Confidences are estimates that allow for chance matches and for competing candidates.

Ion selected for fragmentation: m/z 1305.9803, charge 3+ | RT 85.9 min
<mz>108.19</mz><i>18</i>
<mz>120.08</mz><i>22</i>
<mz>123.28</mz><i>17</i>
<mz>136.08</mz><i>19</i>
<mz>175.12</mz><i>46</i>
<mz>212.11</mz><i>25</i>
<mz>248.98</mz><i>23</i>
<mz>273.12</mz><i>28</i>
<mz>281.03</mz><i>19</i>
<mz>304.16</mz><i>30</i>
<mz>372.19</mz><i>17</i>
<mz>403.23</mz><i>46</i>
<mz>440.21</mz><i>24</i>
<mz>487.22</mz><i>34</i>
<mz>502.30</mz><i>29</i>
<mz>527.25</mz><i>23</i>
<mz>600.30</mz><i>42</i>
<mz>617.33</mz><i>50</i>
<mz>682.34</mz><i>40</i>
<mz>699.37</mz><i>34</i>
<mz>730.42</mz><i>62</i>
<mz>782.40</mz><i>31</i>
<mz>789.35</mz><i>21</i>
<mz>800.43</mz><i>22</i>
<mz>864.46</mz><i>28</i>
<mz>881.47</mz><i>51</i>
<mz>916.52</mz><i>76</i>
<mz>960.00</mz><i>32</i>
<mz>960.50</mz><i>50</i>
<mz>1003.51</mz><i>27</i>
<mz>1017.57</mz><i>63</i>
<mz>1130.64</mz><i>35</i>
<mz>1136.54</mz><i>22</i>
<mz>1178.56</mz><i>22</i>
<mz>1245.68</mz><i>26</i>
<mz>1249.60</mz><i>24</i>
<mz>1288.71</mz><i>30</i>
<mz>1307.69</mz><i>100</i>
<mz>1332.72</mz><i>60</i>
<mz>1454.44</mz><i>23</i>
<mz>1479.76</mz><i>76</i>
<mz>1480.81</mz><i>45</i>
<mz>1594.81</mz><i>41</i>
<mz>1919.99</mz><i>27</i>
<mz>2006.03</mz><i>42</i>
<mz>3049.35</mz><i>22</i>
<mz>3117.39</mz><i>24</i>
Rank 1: TGNVDLVTVAM[Oxidation]NMYTQGVSPNLDFSDLTSVLDVVER
Certainty: possible, 60%
Not ruled out: TGNVDLVTVAMNM[Oxidation]YTQGVSPNLDFSDLTSVLDVVER (possible, 40%)
From protein: 2-isopropylmalate synthase (LEU4, P06208)
Protein positions: 309-344
Protein's organism: Saccharomyces cerevisiae
Annotation under the best match:
120.08: immonium F
136.08: immonium Y
175.12: y1
212.11: int PN
273.12: b3
304.16: y2
372.19: b4
403.23: y3
440.21: int PNLD
487.22: b5
502.30: y4
600.30: b6
617.33: y5
682.34: b7-NH3
699.37: b7
730.42: y6
782.40: b8-H2O
800.43: b8
881.47: b9-H2O
916.52: y8
960.00: y17^2+
960.50: y17^2+ iso1
1003.51: y18^2+
1017.57: y9
1130.64: y10
1245.68: y11
1332.72: y12
1479.76: y13
1594.81: y14
2006.03: y18

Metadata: In terms of species, the sample is from Saccharomyces cerevisiae. Recorded for this sample: material: mitochondria; genotype: fmp40 deletion; method: Orbitrap Exploris 480, DDA positive mode. Proteolysis was carried out with trypsin. Note that fragmentation was by HCD.